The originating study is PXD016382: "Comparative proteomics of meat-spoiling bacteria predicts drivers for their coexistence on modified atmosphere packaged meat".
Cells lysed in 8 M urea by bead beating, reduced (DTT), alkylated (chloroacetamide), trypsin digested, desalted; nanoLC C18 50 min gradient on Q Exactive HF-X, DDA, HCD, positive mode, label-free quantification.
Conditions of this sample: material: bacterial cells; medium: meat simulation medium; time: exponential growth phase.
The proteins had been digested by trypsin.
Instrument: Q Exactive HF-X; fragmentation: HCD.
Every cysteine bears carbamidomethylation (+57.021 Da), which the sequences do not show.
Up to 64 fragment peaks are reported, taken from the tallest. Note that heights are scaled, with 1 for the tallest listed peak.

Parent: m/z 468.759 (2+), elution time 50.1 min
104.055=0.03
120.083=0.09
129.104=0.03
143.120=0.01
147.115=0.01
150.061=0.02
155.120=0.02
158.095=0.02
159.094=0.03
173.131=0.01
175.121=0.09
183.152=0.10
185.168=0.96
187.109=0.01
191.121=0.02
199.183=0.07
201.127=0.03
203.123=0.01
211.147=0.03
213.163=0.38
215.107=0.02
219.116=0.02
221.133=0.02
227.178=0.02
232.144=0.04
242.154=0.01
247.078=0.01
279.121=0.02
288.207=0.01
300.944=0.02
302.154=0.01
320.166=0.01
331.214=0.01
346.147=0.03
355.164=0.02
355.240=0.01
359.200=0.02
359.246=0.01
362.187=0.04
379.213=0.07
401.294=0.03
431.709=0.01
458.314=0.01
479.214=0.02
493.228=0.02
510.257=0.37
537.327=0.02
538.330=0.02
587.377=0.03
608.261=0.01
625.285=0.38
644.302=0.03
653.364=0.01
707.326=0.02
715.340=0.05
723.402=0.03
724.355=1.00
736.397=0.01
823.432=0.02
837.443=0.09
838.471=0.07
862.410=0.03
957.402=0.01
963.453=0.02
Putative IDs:
  VIVDMFGR	very high
Backbone bonds with an ion: 7 of 7
Assigned peaks: 104.055 -> immonium M, 120.083 -> immonium F, 158.095 -> y1-NH3, 175.121 -> y1, 185.168 -> a2, 187.109 -> VD-CO internal, 213.163 -> b2, 215.107 -> VD internal, 232.144 -> y2, 247.078 -> DM internal, 279.121 -> MF internal, 346.147 -> VDM internal, 362.187 -> y3-NH3, 379.213 -> y3, 493.228 -> y4-NH3, 510.257 -> y4, 608.261 -> y5-NH3, 625.285 -> y5, 707.326 -> y6-NH3, 724.355 -> y6, 837.443 -> y7